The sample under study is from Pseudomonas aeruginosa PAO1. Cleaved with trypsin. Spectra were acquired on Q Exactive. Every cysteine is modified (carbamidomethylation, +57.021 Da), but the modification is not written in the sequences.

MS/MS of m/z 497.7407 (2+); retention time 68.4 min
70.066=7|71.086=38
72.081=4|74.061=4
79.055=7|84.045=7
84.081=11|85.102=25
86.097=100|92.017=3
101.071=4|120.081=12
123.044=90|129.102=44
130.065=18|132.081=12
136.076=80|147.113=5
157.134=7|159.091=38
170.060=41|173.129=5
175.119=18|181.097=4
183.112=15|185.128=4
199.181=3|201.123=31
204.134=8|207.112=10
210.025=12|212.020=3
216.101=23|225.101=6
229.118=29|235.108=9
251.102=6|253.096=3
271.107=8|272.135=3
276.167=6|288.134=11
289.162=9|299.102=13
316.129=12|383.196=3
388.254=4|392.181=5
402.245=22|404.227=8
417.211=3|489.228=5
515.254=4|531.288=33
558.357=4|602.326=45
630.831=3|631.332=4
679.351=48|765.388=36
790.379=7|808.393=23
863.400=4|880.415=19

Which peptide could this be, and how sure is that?
WEFQQTR
Probability correct: 0.99

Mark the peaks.
175.12 -> y1 | 276.17 -> y2 | 404.23 -> y3 | 679.35 -> y5 | 808.39 -> y6 | 316.13 -> b2 | 515.25 -> y4-NH3 | 790.38 -> y6-H2O | 288.13 -> a2 | 489.23 -> prec-NH3²⁺ | 74.06 -> immonium T | 84.05 -> immonium E-H2O | 101.07 -> immonium Q | 120.08 -> immonium F | 159.09 -> immonium W

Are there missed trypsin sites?
The peptide contains none.

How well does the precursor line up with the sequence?
A theoretical m/z of 497.7407 puts the error at 0.0 ppm.